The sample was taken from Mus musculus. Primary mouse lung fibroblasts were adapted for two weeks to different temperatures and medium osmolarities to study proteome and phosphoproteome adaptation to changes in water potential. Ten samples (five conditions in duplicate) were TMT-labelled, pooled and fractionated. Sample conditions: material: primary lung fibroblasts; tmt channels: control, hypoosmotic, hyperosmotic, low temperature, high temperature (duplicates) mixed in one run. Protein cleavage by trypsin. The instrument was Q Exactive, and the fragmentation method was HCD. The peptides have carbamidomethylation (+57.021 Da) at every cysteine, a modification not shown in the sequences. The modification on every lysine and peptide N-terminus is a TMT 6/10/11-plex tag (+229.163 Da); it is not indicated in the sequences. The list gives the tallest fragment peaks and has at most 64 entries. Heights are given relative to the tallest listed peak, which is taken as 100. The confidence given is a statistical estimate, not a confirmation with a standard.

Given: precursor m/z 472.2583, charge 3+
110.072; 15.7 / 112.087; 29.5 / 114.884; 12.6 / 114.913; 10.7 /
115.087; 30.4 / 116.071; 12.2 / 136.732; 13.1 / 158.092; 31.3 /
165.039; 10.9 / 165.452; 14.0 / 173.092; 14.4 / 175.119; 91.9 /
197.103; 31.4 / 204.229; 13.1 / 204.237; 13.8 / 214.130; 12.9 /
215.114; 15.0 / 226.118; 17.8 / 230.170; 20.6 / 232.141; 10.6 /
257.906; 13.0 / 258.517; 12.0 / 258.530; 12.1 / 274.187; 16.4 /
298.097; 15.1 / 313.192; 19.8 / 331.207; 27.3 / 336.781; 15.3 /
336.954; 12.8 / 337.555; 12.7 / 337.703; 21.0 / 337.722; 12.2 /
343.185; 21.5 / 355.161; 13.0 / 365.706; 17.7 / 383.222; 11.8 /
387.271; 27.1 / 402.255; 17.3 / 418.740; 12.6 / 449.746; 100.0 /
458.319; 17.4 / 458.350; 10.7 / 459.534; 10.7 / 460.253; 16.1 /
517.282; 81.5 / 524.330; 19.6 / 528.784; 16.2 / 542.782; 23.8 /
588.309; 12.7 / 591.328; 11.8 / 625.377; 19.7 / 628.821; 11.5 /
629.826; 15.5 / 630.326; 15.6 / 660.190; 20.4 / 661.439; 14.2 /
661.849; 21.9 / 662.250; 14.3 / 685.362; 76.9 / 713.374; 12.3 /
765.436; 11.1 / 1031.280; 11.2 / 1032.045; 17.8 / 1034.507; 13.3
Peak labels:
175.119: y1
232.141: y2
331.207: y3
460.253: y4
588.309: y5
685.362: y6
343.185: y6^2
449.746: y8^2
402.255: b2
517.282: b3
365.706: b5^2
542.782: b8^2
158.092: y1-17
214.130: y2-18
215.114: y2-17
713.374: b5-17
226.118: internal PQ
355.161: internal PQE
112.087: immonium R-17
230.170: cleaved tag
Peptide: TADGRPQEVGR
Match confidence: very strong
Next best: none
Chemical formula: C55[13C]4H100N19[15N]O20
Calculated monoisotopic mass: 1413.7527 Da
Bond coverage: 8 of 10
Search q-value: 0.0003
Source protein: Integrin alpha-5 (Itga5, P11688)
Location: 357-367
Species: Mus musculus